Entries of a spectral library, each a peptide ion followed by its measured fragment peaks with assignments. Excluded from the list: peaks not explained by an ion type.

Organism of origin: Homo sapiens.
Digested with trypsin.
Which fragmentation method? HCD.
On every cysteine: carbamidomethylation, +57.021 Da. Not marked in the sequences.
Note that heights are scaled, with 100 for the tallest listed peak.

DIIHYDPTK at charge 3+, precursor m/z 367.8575
110.072 (rel. 45) Imm-H; 129.102 (rel. 21) y1-18; 130.086 (rel. 21) y1-17; 136.076 (rel. 8) Imm-Y; 147.113 (rel. 26) y1
171.113 (rel. 7) int PT-28; 199.108 (rel. 9) int PT; 201.123 (rel. 100) a2; 223.156 (rel. 9) int IH-28; 229.118 (rel. 4) b2
230.150 (rel. 4) y2-18; 248.160 (rel. 16) y2; 251.150 (rel. 35) int IH; 273.134 (rel. 4) int HY-28; 301.130 (rel. 9) int HY
327.202 (rel. 7) y3-18; 345.213 (rel. 68) y3; 380.685 (rel. 34) y6(2+); 414.215 (rel. 5) int IHY; 416.156 (rel. 30) int HYD
437.227 (rel. 13) y7(2+); 460.239 (rel. 4) y4; 529.240 (rel. 16) int IHYD; 623.303 (rel. 24) y5; 760.358 (rel. 7) y6
Reliability: firm

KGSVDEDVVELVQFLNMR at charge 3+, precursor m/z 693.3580
101.072 (rel. 5) Imm-Q; 102.056 (rel. 14) Imm-E; 120.081 (rel. 8) Imm-F; 175.119 (rel. 11) y1; 215.140 (rel. 5) int EL-28
228.135 (rel. 10) int VQ; 229.119 (rel. 10) int VE; 243.134 (rel. 5) int EL; 306.160 (rel. 9) y2; 375.203 (rel. 4) int VQF
403.177 (rel. 6) y3-17; 420.203 (rel. 28) y3; 465.233 (rel. 8) b9(2+); 487.252 (rel. 4) b5; 516.260 (rel. 4) y4-17
529.755 (rel. 12) b10(2+); 533.287 (rel. 36) y4; 616.295 (rel. 4) b6; 680.356 (rel. 73) y5; 731.322 (rel. 24) b7
791.389 (rel. 20) y6-17; 802.394 (rel. 4) a8; 808.414 (rel. 100) y6; 812.379 (rel. 5) b8-18; 830.390 (rel. 60) b8
907.483 (rel. 45) y7; 929.458 (rel. 39) b9; 1020.567 (rel. 17) y8; 1040.492 (rel. 4) b10-18; 1058.502 (rel. 85) b10
1149.611 (rel. 15) y9; 1171.587 (rel. 36) b11; 1270.656 (rel. 7) b12
Reliability: firm

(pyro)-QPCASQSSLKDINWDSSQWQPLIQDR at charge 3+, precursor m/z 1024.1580
101.072 (rel. 5) Imm-Q; 159.092 (rel. 21) Imm-W; 175.120 (rel. 11) y1; 211.145 (rel. 4) int PL; 216.099 (rel. 4) int SQ
290.147 (rel. 7) y2; 301.131 (rel. 4) int NW; 315.147 (rel. 7) int QW; 369.124 (rel. 15) b3; 371.218 (rel. 4) y6(2+)
418.206 (rel. 29) y3; 440.161 (rel. 11) b4; 509.182 (rel. 3) b5-18; 527.196 (rel. 8) b5; 531.291 (rel. 13) y4
644.375 (rel. 5) y5; 655.252 (rel. 5) b6; 741.429 (rel. 100) y6; 742.289 (rel. 9) b7; 799.869 (rel. 4) b14(2+)
852.464 (rel. 6) y7-17; 869.488 (rel. 27) y7; 924.385 (rel. 4) b9-18; 1055.569 (rel. 26) y8; 1101.485 (rel. 7) b19(2+)
1183.617 (rel. 6) y9; 1185.517 (rel. 8) b11; 1298.615 (rel. 16) b12; 1357.694 (rel. 9) y11; 1412.656 (rel. 12) b13
1472.722 (rel. 7) y12; 1713.776 (rel. 4) b15
Reliability: firm